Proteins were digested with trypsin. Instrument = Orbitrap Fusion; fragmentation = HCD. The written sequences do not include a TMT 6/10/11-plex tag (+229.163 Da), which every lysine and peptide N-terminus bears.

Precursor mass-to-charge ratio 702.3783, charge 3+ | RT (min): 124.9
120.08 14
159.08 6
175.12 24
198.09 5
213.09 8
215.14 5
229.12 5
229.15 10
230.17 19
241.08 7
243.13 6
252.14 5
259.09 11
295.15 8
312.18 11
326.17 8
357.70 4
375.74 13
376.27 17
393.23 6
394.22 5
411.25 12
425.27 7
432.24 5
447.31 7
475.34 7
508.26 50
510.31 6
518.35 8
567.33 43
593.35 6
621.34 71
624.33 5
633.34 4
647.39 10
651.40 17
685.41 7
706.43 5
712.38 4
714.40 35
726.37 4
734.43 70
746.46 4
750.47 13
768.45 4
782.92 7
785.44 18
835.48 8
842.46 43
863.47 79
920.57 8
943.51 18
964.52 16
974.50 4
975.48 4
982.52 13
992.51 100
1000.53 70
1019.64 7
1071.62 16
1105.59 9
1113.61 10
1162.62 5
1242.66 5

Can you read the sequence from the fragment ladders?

The precursor appears at m/z 702.3783 with charge 3+; its neutral mass is 2104.113 Da.

y series | from C-terminus | start H2O + H+ (19.018):
y1 175.12: +156.10 = R
y2 312.18: +137.06 = H
y3 411.25: +99.07 = V
y4 510.31: +99.06 = V
y5 567.33: +57.02 = G
y6 714.40: +147.07 = F
y7 785.44: +71.04 = A
y8 842.46: +57.02 = G
y9 943.51: +101.05 = T
y10 1000.53: +57.02 = G
y11 1113.61: +113.08 = L/I
y12 1242.66: +129.05 = E
The last y ion falls 862.46 short of MH+, which corresponds to residues left unassigned

In the b series, reading runs from the N-terminus and begins at a proton (1.007):
b1 393.23: +392.22 = Y with the terminal +229.16
b2 508.26: +115.03 = D
b3 621.34: +113.08 = L/I
b4 734.43: +113.09 = L/I
b5 863.47: +129.04 = E
b6 992.51: +129.04 = E
b7 1105.59: +113.08 = L/I
b8 1162.62: +57.03 = G

Assigned peptide YDILEEIGTGAFGVVHR, theoretical mass 2104.116 Da. The mass differences alone cannot distinguish L from I.

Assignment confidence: 0.99
Fragment annotation:
* 120.08 = imm F
* 159.08 = int. GT
* 175.12 = y1
* 215.14 = int. LE-CO
* 229.12 = int. DI
* 230.17 = tag ion
* 241.08 = int. EE-H2O
* 243.13 = int. LE
* 259.09 = int. EE
* 295.15 = y2-NH3
* 312.18 = y2
* 357.70 = y6 2+
* 393.23 = b1
* 394.22 = y3-NH3
* 411.25 = y3
* 508.26 = b2
* 510.31 = y4
* 567.33 = y5
* 593.35 = a3
* 621.34 = b3
* 706.43 = a4
* 714.40 = y6
* 734.43 = b4
* 785.44 = y7
* 835.48 = a5
* 842.46 = y8
* 863.47 = b5
* 943.51 = y9
* 964.52 = a6
* 974.50 = b6-H2O
* 982.52 = y10-H2O
* 992.51 = b6
* 1000.53 = y10
* 1105.59 = b7
* 1113.61 = y11
* 1162.62 = b8
* 1242.66 = y12